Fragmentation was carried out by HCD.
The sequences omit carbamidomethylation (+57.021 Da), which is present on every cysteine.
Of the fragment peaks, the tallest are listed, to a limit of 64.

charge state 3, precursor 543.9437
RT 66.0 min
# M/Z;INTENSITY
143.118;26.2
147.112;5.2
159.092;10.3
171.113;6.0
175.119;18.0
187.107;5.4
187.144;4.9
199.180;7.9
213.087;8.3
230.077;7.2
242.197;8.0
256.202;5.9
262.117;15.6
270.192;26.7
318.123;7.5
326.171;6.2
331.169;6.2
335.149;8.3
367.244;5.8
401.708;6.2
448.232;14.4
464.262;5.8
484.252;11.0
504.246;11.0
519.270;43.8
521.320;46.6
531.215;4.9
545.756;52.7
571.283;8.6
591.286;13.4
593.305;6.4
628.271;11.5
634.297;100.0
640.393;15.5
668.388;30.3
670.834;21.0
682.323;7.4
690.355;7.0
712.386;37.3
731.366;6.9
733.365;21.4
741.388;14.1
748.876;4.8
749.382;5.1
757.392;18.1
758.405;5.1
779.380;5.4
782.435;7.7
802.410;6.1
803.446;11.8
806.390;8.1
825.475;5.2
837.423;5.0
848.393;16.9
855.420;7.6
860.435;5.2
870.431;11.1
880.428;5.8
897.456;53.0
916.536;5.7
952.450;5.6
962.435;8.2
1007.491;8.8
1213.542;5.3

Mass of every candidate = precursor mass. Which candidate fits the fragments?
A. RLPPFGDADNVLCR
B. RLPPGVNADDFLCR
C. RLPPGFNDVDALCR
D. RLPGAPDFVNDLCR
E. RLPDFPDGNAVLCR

Select C (RLPPGFNDVDALCR). Matched b and y fragment ions: 7 for A, 6 for B, 14 for C, 5 for D and 5 for E.

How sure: confident
Identified fragments: 175.119 = y(1) +R, 335.149 = y(2) +C, 448.232 = y(3) +L, 519.270 = y(4) +A, 634.297 = y(5) +D, 733.365 = y(6) +V, 848.393 = y(7) +D, 962.435 = y(8) +N, 270.192 = b(2) +RL, 367.244 = b(3) +P, 521.320 = b(5) +PG, 668.388 = b(6) +F, 782.435 = b(7) +N, 897.456 = b(8) +D, 318.123 = y(2)-NH3, 880.428 = b(8)-NH3, 242.197 = a(2), 640.393 = a(6), 230.077 = int. ND, 262.117 = int. FN, 531.215 = int. PGFND, 628.271 = int. PPGFND